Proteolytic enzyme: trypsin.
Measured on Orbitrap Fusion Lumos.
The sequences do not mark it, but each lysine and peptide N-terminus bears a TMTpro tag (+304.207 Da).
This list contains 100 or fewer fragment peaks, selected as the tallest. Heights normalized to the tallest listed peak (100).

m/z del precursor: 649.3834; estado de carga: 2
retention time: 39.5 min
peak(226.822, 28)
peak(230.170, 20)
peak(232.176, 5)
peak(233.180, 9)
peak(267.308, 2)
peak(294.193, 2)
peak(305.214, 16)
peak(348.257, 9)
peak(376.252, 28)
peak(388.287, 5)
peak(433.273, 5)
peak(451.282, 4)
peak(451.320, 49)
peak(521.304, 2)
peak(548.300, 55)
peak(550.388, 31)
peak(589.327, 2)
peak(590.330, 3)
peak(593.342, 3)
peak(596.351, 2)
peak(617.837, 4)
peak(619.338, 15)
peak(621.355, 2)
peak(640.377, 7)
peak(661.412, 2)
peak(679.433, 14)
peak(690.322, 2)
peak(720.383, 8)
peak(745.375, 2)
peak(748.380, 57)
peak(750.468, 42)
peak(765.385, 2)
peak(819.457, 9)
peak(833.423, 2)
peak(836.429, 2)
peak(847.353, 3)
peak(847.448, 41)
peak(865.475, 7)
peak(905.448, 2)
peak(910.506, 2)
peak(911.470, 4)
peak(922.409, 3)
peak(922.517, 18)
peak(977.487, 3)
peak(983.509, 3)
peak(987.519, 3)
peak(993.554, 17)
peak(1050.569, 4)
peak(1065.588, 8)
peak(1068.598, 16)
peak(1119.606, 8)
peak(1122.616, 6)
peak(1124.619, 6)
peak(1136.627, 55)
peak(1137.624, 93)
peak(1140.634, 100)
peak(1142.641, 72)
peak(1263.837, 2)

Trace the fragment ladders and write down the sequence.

Precursor m/z 649.3834, charge 2+, neutral mass 1296.752 Da.

y series, C-terminal end first, starting from the mass of water plus a proton (19.018):
y1 451.320: +432.302 = K(+304.21)
y2 550.388: +99.068 = V
y3 679.433: +129.045 = E
y4 750.468: +71.035 = A
y6 922.517: +172.049 = a gap that fits D + G (order open)
Subtract the last y ion from the whole peptide (MH+): 375.24 = A with the terminal +304.21

b series from the N-terminal end, starting value H+ (1.007):
b1 376.252: +375.245 = A with the terminal +304.21
b2 433.273: +57.021 = G
b3 548.300: +115.027 = D
b4 619.338: +71.038 = A
b5 748.380: +129.042 = E
b6 847.448: +99.068 = V
MH+ - H2O - last b ion: 432.30 = K(+304.21)

The peptide AGDAEVK is the match, with a theoretical mass of 1296.753 Da.

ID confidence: 0.99
Ion assignments: [(748.380, "b5"), (548.300, "b3"), (451.320, "y1"), (750.468, "y4"), (847.448, "b6"), (550.388, "y2"), (376.252, "b1"), (922.517, "y6"), (305.214, "cleaved tag"), (619.338, "b4"), (679.433, "y3"), (819.457, "a6"), (348.257, "a1"), (720.383, "a5"), (640.377, "parent-H2O 2+"), (433.273, "b2")]